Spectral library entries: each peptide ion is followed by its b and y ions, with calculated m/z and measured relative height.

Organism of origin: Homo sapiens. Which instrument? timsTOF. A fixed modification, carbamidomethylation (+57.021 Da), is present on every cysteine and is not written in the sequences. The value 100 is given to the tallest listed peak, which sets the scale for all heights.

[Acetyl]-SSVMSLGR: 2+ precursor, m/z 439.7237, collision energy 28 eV
    217.082, int 22 <b2>
    232.140, int 75 <y2>
    316.150, int 26 <b3>
    432.257, int 100 <y4>
    534.223, int 46 <b5>
    563.297, int 82 <y5>
    662.365, int 64 <y6>
    704.328, int 76 <b7>
    749.397, int 42 <y7>

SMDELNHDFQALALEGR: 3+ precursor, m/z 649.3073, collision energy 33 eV
    334.107, int 27 <b3>
    361.183, int 28 <y3>
    474.267, int 58 <y4>
    545.304, int 100 <y5>
    576.233, int 17 <b5>
    609.248, int 38 <b10²⁺>
    644.767, int 30 <b11²⁺>
    658.388, int 77 <y6>
    685.844, int 28 <y12²⁺>
    690.276, int 34 <b6>
    701.309, int 34 <b12²⁺>
    729.425, int 64 <y7>
    827.335, int 18 <b7>
    857.484, int 29 <y8>
    864.421, int 66 <y15²⁺>
    1004.552, int 37 <y9>
    1089.431, int 6 <b9>
    1119.579, int 24 <y10>
    1256.638, int 32 <y11>

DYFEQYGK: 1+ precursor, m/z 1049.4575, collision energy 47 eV
    367.198, int 71 <y3>
    426.166, int 76 <b3>
    495.256, int 75 <y4>
    555.209, int 40 <b4>
    624.299, int 93 <y5>
    683.267, int 86 <b5>
    771.367, int 52 <y6>
    846.330, int 17 <b6>
    903.352, int 20 <b7>
    934.430, int 100 <y7>

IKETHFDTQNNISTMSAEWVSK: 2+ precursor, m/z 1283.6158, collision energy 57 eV
    519.293, int 54 <y4>
    648.335, int 100 <y5>
    756.404, int 21 <b6>
    937.445, int 24 <y8>
    1125.525, int 16 <y10>
    1352.651, int 50 <y12>
    1441.707, int 67 <b12>

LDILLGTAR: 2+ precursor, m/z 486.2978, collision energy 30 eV
    342.202, int 44 <b3>
    404.225, int 54 <y4>
    517.309, int 100 <y5>
    630.393, int 68 <y6>
    743.477, int 61 <y7>
    858.504, int 46 <y8>